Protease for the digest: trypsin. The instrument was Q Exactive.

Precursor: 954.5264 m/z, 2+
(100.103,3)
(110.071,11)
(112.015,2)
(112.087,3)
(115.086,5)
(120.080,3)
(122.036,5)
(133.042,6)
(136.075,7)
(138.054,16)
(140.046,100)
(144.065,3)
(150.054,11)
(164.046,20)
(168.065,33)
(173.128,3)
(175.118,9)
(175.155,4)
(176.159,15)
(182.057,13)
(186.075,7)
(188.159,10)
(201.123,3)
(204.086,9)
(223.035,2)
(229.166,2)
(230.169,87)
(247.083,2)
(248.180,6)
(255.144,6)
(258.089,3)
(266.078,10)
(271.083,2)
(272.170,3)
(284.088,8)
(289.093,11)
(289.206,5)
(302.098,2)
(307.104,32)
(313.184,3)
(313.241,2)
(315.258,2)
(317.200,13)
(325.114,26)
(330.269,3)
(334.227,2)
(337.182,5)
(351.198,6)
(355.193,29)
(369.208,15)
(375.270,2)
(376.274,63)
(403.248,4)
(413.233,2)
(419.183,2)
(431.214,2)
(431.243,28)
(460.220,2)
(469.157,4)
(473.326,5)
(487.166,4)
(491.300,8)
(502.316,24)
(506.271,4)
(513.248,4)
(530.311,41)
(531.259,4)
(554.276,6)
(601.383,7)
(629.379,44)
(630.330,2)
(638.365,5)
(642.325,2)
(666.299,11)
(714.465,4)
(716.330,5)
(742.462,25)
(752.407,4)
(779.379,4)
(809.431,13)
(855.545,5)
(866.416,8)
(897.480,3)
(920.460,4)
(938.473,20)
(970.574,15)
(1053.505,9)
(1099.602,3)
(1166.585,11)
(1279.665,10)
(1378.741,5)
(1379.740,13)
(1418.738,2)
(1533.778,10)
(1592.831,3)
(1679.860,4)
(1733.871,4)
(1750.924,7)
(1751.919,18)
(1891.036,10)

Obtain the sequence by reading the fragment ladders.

In neutral form, the 2+ precursor at m/z 954.5264 has a mass of 1907.038 Da.

y ladder, read from the C-terminal end, beginning with water plus a proton (19.018):
y1 376.274: +357.256 = K(+229.16)
y2 491.300: +115.026 = D
y3 638.365: +147.065 = F
y4 752.407: +114.042 = N
y5 809.431: +57.024 = G
y6 938.473: +129.042 = E
y7 1053.505: +115.032 = D
y8 1166.585: +113.080 = L/I
y9 1279.665: +113.080 = L/I
y10 1378.741: +99.076 = V
Intact peptide (MH+) less the final y ion: 529.30 = possibly H + Y, or N + W, after taking off the terminal +229.16 (order not shown)

b ions, from the N-terminus, starting at a proton (1.007):
b1 317.200: +316.193 = S with the terminal +229.16
b2 431.243: +114.043 = N
b3 530.311: +99.068 = V
b4 629.379: +99.068 = V
b5 742.462: +113.083 = L/I
b6 855.545: +113.083 = L/I
b7 970.574: +115.029 = D

For the matched peptide, (tmt)-SNVVILDEGNFDK(tmt), the calculated mass is 1907.041 Da. These steps cannot tell L from I.

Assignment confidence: 99%
Peaks accounted for:
- 376.274: y1 +K(tmt)
- 491.300: y2 +D
- 638.365: y3 +F
- 752.407: y4 +N
- 809.431: y5 +G
- 938.473: y6 +E
- 1053.505: y7 +D
- 1166.585: y8 +L
- 1279.665: y9 +I
- 1378.741: y10 +V
- 317.200: b1 +(tmt)-S
- 431.243: b2 +N
- 530.311: b3 +V
- 629.379: b4 +V
- 742.462: b5 +I
- 855.545: b6 +L
- 970.574: b7 +D
- 920.460: y6-18
- 413.233: b2-18
- 289.206: a1
- 403.248: a2
- 502.316: a3
- 601.383: a4
- 714.465: a5
- 284.088: int DEG-18
- 302.098: int DEG
- 313.184: int NVV
- 120.080: imm. F
- 230.169: whole tag